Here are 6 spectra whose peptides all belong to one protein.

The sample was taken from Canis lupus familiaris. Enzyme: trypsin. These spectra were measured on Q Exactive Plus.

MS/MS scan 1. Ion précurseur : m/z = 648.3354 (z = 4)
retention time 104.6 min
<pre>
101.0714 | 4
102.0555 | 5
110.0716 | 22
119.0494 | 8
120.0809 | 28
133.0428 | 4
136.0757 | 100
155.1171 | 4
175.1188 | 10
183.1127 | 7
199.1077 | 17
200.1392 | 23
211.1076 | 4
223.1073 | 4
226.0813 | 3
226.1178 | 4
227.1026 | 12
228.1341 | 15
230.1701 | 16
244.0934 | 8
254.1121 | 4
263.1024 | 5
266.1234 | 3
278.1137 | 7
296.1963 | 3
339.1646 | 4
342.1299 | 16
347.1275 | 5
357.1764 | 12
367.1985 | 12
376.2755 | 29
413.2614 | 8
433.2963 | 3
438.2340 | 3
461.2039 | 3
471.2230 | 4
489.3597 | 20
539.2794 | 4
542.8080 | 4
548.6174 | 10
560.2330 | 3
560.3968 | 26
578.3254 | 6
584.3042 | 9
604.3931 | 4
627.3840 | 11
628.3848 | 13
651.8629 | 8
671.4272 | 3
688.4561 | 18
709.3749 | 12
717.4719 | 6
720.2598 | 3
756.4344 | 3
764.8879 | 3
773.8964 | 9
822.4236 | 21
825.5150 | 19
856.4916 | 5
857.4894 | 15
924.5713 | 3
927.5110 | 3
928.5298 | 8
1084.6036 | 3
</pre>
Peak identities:
376.28,y1 +K(+229.16)
489.36,y2 +L
560.40,y3 +A
688.46,y4 +Q
825.52,y5 +H
413.26,y5²⁺
1084.60,y7 +C(+57.02)V
542.81,y7²⁺
578.33,y8²⁺ +A
651.86,y9²⁺ +F
709.37,y10²⁺ +D
773.90,y11²⁺ +E
822.42,y12²⁺ +P
548.62,y12³⁺
228.13,b2 +NL
357.18,b3 +E
471.22,b4 +N
584.30,b5 +L
671.43,y4-NH3
764.89,y11-H2O²⁺
211.11,b2-NH3
339.16,b3-H2O
200.14,a2
199.11,internal PE-CO
226.08,internal EN-H2O
227.10,internal PE
244.09,internal EN
263.10,internal DF
266.12,internal HQ
342.13,internal PED
560.23,internal PEDFA
101.07,Imm-Q
102.06,Imm-E
110.07,Imm-H
120.08,Imm-F
133.04,Imm-C(cam)
136.08,Imm-Y
230.17,whole tag
Putative peptide: NLENLLSYPEDFAC(+57.02)VHQALK(+229.16)
Confidence in the match: confident
Lower-ranked matches: none

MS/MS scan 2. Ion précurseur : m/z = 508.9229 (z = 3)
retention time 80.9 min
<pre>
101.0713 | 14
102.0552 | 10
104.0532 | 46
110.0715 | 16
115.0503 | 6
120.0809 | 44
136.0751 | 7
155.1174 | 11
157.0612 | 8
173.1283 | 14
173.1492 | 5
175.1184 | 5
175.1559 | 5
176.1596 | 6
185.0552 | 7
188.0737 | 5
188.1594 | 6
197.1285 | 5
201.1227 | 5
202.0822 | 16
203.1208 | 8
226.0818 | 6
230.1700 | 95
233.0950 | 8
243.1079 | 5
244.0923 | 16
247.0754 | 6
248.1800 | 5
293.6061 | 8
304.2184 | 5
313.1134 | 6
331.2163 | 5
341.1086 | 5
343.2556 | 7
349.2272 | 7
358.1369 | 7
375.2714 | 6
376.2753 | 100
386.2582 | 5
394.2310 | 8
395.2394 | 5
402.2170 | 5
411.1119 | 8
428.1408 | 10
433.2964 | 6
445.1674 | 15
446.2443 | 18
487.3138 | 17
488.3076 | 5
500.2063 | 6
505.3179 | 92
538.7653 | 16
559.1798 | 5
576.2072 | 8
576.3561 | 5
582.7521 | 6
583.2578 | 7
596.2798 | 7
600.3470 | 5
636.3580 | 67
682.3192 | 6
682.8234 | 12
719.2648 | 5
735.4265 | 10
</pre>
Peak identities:
376.28,y1 +K(+229.16)
505.32,y2 +E
636.36,y3 +M
735.43,y4 +V
202.08,b2 +SN
445.17,b4 +QD
576.21,b5 +M
185.06,b2-NH3
313.11,b3-NH3
428.14,b4-NH3
559.18,b5-NH3
173.13,internal TV-CO
201.12,internal TV
243.11,internal NQ
244.09,internal QD
247.08,internal DM
358.14,internal NQD
101.07,Imm-Q
102.06,Imm-E
104.05,Imm-M
230.17,whole tag
Putative peptide: SNQDMLTVMEK(+229.16)
Confidence in the match: confident
Lower-ranked matches: none

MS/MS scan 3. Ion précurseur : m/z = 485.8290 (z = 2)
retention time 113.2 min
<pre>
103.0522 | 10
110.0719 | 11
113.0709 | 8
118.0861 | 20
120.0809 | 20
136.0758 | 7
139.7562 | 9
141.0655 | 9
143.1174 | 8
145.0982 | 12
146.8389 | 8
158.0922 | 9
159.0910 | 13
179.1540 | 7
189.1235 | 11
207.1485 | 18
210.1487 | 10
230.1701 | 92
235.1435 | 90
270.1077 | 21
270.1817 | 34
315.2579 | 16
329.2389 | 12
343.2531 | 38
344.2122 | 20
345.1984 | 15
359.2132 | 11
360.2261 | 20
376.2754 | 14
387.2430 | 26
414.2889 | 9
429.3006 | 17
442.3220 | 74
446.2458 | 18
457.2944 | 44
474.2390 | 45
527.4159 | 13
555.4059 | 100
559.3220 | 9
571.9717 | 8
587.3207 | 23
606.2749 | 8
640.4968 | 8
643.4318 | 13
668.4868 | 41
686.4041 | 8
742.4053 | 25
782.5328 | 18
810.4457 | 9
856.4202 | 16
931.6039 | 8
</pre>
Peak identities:
118.09,y1 +V
189.12,y2 +A
343.25,b1 +(+229.16)-L
442.32,b2 +V
555.41,b3 +L
668.49,b4 +L
782.53,b5 +N
315.26,a1
527.42,a3
640.50,a4
230.17,whole tag
Putative peptide: (+229.16)-LVLLNAV
Confidence in the match: confident
Lower-ranked matches: none

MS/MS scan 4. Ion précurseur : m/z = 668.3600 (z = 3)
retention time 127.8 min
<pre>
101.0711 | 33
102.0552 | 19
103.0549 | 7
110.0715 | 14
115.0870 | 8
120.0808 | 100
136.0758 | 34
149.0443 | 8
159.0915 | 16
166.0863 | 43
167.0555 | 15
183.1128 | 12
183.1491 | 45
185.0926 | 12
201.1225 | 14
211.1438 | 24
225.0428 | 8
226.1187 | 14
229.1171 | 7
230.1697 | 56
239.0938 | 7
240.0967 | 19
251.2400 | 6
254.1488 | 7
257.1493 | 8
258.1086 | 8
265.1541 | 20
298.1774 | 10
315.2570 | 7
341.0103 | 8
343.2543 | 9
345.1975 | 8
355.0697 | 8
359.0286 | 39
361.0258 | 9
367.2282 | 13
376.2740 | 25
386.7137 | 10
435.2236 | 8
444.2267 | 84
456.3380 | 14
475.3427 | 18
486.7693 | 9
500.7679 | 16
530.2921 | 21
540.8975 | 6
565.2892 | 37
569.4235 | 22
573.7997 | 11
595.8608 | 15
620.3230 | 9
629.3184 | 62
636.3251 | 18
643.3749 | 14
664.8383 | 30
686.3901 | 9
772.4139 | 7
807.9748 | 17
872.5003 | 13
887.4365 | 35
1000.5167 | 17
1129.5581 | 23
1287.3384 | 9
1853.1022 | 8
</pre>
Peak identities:
166.09,y1 +F
265.15,y2 +V
367.23,b1 +(+229.16)-H
530.29,b2 +Y
643.37,b3 +L
772.41,b4 +E
386.71,b4²⁺
887.44,b5 +D
444.23,b5²⁺
1000.52,b6 +L
500.77,b6²⁺
1129.56,b7 +E
565.29,b7²⁺
629.32,b8²⁺ +Q
664.84,b9²⁺ +A
435.22,b5-H2O²⁺
183.11,internal LS-H2O
183.15,internal PI-CO
185.09,internal SP
201.12,internal LS
211.14,internal PI
229.12,internal DL
240.10,internal EQ-H2O
258.11,internal EQ
298.18,internal LSP
101.07,Imm-Q
102.06,Imm-E
110.07,Imm-H
120.08,Imm-F
136.08,Imm-Y
230.17,whole tag
Putative peptide: (+229.16)-HYLEDLEQALSPIVF
Confidence in the match: confident
Lower-ranked matches: none

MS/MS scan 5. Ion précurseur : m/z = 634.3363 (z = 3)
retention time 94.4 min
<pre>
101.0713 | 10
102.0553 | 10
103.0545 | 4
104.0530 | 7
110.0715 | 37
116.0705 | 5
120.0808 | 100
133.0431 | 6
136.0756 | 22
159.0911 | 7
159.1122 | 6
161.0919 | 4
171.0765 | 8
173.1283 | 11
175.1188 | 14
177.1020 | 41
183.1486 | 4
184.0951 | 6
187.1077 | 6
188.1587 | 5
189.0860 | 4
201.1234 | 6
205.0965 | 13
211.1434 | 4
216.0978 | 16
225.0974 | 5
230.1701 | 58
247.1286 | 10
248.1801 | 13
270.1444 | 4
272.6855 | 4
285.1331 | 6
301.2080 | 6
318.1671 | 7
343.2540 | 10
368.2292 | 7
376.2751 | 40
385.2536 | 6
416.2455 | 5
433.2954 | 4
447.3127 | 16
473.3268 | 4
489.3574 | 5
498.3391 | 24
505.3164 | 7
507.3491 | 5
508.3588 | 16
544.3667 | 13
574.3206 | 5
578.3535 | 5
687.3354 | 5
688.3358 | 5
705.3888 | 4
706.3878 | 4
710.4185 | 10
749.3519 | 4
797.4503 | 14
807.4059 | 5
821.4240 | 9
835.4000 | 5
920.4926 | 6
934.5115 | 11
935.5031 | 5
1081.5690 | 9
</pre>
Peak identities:
175.12,y1 +R
385.25,y3 +PI
498.34,y4 +L
710.42,y6 +PD
797.45,y7 +S
934.51,y8 +H
1081.57,y9 +F
705.39,y12²⁺ +SQI
205.10,b2 +GF
807.41,b15²⁺
368.23,y3-NH3
177.10,a2
159.11,internal SV-CO
161.09,internal TS-CO
171.08,internal TS-H2O
183.15,internal LP-CO
187.11,internal SV
189.09,internal TS
211.14,internal LP
216.10,internal SQ
225.10,internal HS
285.13,internal FH
101.07,Imm-Q
110.07,Imm-H
120.08,Imm-F
Putative peptide: GFTSVSQIFHSPDLPIR
Confidence in the match: confident
Lower-ranked matches: none

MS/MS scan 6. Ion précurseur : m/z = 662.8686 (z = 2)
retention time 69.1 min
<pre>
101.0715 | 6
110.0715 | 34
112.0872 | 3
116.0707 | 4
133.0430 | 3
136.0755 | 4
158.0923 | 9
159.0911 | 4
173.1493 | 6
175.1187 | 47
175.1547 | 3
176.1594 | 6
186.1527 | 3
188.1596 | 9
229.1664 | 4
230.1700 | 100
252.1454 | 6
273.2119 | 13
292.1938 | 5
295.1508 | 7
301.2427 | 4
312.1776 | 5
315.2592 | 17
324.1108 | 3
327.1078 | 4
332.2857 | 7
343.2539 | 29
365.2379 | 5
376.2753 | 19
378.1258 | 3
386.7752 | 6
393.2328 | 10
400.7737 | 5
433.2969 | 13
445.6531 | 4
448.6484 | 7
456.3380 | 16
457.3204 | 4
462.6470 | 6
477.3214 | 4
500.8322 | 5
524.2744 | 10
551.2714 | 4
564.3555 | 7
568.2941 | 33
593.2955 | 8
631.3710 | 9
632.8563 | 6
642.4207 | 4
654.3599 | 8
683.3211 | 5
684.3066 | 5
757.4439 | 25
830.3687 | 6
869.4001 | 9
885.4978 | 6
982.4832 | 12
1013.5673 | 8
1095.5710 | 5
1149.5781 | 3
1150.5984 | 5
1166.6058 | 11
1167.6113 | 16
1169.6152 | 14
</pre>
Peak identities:
175.12,y1 +R
312.18,y2 +H
568.29,y4 +QQ
683.32,y5 +D
869.40,y6 +W
982.48,y7 +L
343.25,b1 +(+229.16)-L
456.34,b2 +L
642.42,b3 +W
757.44,b4 +D
885.50,b5 +Q
1013.57,b6 +Q
158.09,y1-NH3
295.15,y2-NH3
551.27,y4-NH3
315.26,a1
654.36,parent-NH3²⁺
101.07,Imm-Q
110.07,Imm-H
112.09,Imm-R-NH3
159.09,Imm-W
230.17,whole tag
Putative peptide: (+229.16)-LLWDQQHR
Confidence in the match: confident
Lower-ranked matches: none

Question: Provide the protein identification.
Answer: Serpin family G member 1 (SERPING1, A0A8P0NZC4).

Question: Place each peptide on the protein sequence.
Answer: NLENLLSYPEDFACVHQALK (320-339), GFTSVSQIFHSPDLPIR (345-361), LVLLNAV (415-421), HYLEDLEQALSPIVF (493-507), SNQDMLTVMEK (533-543), LLWDQQHR (608-615).

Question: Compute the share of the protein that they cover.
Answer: Coverage 12% (78/628 residues).